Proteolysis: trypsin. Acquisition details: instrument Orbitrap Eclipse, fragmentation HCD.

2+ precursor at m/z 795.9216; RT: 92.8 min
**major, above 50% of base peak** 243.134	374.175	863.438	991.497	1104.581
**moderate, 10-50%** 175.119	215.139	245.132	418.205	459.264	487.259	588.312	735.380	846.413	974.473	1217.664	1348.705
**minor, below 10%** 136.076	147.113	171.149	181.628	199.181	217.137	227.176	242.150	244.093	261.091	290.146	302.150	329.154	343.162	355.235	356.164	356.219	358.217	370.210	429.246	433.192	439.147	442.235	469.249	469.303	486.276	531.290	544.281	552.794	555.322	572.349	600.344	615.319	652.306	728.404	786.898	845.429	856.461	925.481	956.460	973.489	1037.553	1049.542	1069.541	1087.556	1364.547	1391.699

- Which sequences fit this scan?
  LEMLLQQFGLQDR, secure, 99%

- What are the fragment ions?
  {"991.50": "y8+", "1104.58": "y9+", "243.13": "b2+", "863.44": "y7+", "374.18": "b3+", "735.38": "y6+", "588.31": "y5+", "487.26": "b4+", "1217.66": "y10+", "215.14": "a2+", "974.47": "y8-NH3+", "1348.71": "y11+", "418.21": "y3+", "175.12": "y1+", "459.26": "a4+", "245.13": "int ML", "846.41": "y7-NH3+", "217.14": "int ML-CO", "290.15": "y2+", "531.29": "y4+", "600.34": "b5+", "199.18": "int LL-CO", "973.49": "y8-H2O+", "358.22": "int MLL", "227.18": "int LL", "242.15": "int LQ", "572.35": "a5+", "1087.56": "y9-NH3+", "728.40": "b6+", "356.16": "b3-H2O+", "261.09": "int EM", "552.79": "y9++", "856.46": "b7+", "469.25": "b4-H2O+", "845.43": "y7-H2O+", "544.28": "y9-NH3++", "355.24": "int LLQ", "370.21": "int LQQ", "244.09": "int QD", "486.28": "int MLLQ"}